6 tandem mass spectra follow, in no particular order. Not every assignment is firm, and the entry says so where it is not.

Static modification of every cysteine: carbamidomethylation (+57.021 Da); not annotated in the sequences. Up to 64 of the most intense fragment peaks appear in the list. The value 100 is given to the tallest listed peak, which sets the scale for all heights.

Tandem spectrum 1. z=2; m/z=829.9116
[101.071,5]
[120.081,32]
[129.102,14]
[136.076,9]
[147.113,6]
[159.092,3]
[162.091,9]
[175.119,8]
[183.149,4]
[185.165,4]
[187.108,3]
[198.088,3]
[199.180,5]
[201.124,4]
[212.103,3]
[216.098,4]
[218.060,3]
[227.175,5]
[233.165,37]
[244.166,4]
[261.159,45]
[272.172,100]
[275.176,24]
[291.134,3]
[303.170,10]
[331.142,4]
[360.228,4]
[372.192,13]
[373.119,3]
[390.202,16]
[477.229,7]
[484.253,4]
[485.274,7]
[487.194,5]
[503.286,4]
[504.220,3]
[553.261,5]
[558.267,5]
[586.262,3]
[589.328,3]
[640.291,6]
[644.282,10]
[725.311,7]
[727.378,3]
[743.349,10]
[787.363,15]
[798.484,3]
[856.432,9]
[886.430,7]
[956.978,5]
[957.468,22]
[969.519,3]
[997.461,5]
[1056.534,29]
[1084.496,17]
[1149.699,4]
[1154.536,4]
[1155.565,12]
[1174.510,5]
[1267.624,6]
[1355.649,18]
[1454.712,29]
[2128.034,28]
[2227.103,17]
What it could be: {"FGGNQVVAVFYSENK": "likely"}
Peak labels:
101.071 → Q immonium
120.081 → F immonium
129.102 → y1-18
136.076 → Y immonium
147.113 → y1
261.159 → y2
372.192 → y3-18
390.202 → y3
477.229 → y4
487.194 → b5-17
504.220 → b5
586.262 → b6-17
640.291 → y5
787.363 → y6
886.430 → y7
957.468 → y8
1056.534 → y9
1454.712 → y13

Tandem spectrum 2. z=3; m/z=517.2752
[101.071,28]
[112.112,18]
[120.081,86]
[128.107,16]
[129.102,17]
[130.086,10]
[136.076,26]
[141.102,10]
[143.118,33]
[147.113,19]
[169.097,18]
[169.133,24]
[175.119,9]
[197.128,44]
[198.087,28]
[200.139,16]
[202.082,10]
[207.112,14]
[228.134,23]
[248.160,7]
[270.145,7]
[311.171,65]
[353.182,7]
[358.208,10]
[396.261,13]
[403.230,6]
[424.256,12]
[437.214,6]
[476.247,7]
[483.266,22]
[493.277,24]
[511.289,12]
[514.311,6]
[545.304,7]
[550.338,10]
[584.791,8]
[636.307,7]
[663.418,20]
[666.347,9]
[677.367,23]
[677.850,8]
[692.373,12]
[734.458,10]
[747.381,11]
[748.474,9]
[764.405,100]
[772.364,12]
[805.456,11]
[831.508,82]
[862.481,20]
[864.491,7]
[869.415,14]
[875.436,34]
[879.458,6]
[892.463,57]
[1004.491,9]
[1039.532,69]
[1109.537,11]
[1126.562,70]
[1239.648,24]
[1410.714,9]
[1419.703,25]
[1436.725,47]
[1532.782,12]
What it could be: {"[+26.0157]-IGNLSFQSYRPNK": "very likely"}
PTMs: an acetaldehyde adduct on the N-terminus
Monoisotopic mass: 1548.8049 Da
Explained intensity: 62%
Peak labels:
101.071 → Q immonium
112.112 → a1
120.081 → F immonium
129.102 → y1-18
130.086 → y1-17
136.076 → Y immonium
147.113 → y1
169.133 → a2
197.128 → b2
200.139 → int(NL-28)
228.134 → int(NL)
311.171 → b3
358.208 → y3
396.261 → a4
424.256 → b4
476.247 → int(LSFQ)
493.277 → b5-18
511.289 → b5
514.311 → y4
677.367 → y5
747.381 → y6-17
764.405 → y6
875.436 → y7-17
892.463 → y7
1039.532 → y8
1109.537 → y9-17
1126.562 → y9
1239.648 → y10
1410.714 → y12

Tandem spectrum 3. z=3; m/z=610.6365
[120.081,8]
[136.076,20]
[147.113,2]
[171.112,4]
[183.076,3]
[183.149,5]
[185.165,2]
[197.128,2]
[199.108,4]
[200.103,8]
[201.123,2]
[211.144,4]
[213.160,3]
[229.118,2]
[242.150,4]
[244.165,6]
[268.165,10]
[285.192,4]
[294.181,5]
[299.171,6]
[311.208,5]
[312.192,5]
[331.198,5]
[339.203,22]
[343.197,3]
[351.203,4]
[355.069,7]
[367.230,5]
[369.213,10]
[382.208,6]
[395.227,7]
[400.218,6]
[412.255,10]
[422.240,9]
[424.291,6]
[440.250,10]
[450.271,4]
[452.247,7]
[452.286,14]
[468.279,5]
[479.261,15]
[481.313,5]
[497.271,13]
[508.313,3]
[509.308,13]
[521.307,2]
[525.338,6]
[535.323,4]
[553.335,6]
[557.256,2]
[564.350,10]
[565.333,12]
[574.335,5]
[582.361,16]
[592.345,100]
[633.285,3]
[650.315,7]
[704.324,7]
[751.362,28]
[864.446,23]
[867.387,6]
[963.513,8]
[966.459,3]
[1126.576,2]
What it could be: {"AQVEEFYVITW[+3.9949]ESPK": "very likely"}
PTMs: oxidation to kynurenine on W11
Molecular formula: C85H124N18O27
Monoisotopic mass: 1828.8883 Da
Explained intensity: 27%
Peak labels:
120.081 → F immonium
136.076 → Y immonium
147.113 → y1
183.076 → b2-17
200.103 → b2
244.165 → y2
299.171 → b3
331.198 → y3
557.256 → b5
633.285 → y5-17
650.315 → y5
704.324 → b6
751.362 → y6
864.446 → y7
867.387 → b7
963.513 → y8
966.459 → b8
1126.576 → y9

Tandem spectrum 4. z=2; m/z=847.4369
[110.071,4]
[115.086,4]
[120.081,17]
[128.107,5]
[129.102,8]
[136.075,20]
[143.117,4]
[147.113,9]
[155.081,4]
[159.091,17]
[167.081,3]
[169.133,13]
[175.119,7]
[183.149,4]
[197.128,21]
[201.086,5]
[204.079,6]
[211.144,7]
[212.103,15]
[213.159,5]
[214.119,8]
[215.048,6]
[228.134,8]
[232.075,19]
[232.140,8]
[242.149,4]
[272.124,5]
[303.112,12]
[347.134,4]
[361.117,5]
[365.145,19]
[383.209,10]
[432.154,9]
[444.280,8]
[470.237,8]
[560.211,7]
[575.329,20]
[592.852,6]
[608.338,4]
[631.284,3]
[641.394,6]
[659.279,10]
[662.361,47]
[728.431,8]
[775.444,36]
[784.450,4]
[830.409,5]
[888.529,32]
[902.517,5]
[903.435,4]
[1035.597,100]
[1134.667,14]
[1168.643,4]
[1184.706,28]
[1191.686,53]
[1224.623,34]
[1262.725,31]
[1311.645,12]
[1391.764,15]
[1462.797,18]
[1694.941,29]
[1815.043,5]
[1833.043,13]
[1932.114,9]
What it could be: {"[+26.0157]-VAWSPDGTFVGVAFSK": "toss-up"}
Peak labels:
120.081 → F immonium
129.102 → y1-18
147.113 → y1
159.091 → W immonium
169.133 → a2
197.128 → b2
383.209 → b3
470.237 → b4
608.338 → y6
1224.623 → y12
1311.645 → y13

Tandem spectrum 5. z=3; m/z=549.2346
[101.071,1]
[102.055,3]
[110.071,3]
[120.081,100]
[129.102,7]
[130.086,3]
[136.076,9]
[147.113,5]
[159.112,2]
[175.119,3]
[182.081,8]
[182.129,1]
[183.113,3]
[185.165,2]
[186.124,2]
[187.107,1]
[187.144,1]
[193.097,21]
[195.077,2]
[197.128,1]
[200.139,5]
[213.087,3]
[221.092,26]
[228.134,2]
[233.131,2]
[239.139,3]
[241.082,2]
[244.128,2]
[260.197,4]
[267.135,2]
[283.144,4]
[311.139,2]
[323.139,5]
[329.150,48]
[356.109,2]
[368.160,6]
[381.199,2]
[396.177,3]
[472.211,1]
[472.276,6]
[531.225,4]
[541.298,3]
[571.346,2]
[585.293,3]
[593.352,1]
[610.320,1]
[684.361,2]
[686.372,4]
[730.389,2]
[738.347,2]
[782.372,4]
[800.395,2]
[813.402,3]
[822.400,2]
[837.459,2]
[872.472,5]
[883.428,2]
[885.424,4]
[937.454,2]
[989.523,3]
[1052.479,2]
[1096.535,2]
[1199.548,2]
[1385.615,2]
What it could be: {"EEDAFDHYNAFSAK selected as M+2": "very likely"}
PTMs: none
Molecular formula: C73H98N18O26
Monoisotopic mass: 1642.6900 Da
Explained intensity: 41%
Peak labels:
102.055 → a1
110.071 → H immonium
120.081 → F immonium
129.102 → y1-18
130.086 → y1-17
136.076 → Y immonium
147.113 → y1
200.139 → y2-18
241.082 → b2-18
356.109 → b3-18
800.395 → y7
937.454 → y8
1052.479 → y9
1199.548 → y10
1385.615 → y12

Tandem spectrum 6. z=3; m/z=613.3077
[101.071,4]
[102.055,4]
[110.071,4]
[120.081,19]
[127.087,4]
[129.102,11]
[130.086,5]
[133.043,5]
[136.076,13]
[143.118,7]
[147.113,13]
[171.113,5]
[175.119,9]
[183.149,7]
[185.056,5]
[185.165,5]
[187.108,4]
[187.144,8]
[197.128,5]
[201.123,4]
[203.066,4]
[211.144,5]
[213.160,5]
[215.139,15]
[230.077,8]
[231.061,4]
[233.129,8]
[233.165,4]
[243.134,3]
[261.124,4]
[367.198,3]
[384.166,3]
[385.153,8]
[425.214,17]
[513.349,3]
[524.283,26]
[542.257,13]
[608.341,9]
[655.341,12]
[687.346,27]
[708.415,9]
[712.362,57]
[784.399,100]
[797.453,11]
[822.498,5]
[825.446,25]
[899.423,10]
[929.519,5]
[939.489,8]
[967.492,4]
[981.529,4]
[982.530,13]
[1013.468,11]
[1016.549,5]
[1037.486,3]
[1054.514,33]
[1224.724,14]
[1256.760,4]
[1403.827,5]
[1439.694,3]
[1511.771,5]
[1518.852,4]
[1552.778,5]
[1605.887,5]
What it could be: {"[+42.0106]-LRDDIGINDPYVSYR": "likely"}
Peak labels:
136.076 → Y immonium
143.118 → int(IG-28)
171.113 → int(IG)
175.119 → y1
187.108 → int(VS)
203.066 → int(DD-28)
230.077 → int(ND)
231.061 → int(DD)
233.129 → int(PY-28)
261.124 → int(PY)
425.214 → y3
524.283 → y4
542.257 → b4
655.341 → b5
687.346 → y5
712.362 → b6
784.399 → y6
797.453 → a7
825.446 → b7
899.423 → y7
939.489 → b8
1013.468 → y8
1037.486 → b9-17
1054.514 → b9

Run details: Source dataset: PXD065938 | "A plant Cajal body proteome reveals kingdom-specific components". Material from Nicotiana benthamiana was analysed. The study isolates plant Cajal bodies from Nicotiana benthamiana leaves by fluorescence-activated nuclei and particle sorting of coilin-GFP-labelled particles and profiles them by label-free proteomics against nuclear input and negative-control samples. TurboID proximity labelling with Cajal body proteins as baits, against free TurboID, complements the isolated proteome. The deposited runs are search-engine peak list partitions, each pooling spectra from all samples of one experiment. The proteins underwent trypsin digestion. These are deconvoluted peaks, so an ion of higher charge, the precursor included, can appear at its 1+ m/z.